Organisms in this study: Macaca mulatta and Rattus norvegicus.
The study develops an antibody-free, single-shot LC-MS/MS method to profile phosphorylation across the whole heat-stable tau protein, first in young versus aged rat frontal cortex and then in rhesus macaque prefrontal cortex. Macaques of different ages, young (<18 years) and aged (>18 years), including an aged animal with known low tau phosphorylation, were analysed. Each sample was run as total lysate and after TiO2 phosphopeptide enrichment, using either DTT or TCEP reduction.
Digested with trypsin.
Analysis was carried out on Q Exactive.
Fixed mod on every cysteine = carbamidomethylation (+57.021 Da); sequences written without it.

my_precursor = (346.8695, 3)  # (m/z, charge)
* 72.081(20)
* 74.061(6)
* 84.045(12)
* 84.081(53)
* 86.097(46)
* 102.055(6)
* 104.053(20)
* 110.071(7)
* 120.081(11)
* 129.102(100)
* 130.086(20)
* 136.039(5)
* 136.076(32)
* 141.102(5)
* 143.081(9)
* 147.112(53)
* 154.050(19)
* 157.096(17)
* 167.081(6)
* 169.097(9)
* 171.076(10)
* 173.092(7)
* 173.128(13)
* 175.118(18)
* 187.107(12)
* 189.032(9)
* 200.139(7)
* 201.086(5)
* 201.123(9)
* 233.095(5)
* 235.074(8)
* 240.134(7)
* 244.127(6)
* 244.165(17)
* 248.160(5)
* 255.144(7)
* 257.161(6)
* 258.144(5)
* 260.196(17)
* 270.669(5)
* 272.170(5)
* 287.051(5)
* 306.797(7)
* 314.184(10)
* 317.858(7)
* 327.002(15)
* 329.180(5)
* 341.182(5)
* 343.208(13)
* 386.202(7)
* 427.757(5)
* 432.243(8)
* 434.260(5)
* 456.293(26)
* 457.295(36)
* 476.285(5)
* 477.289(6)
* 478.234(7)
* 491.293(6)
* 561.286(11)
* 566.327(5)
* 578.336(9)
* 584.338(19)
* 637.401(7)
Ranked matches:
- SPAAKPAATPK (0.99)
PTMs: none
Formula: C46H79N13O14
Precursor error: -0.3 ppm
Matched intensity: 36%
Backbone bonds with an ion: 5 of 10
Precursor neutral mass: 1037.587 Da
Matched peaks:
y1-18 129.102
imm. K-17 84.081
y1 147.112
y1-17 130.086
y6 584.338
a2 157.096
y2 244.165
y10^3+ 317.858
b2-18 167.081
y1^2+ 74.061
y10^2+ 476.285
y9^2+ 427.757
y6-18 566.327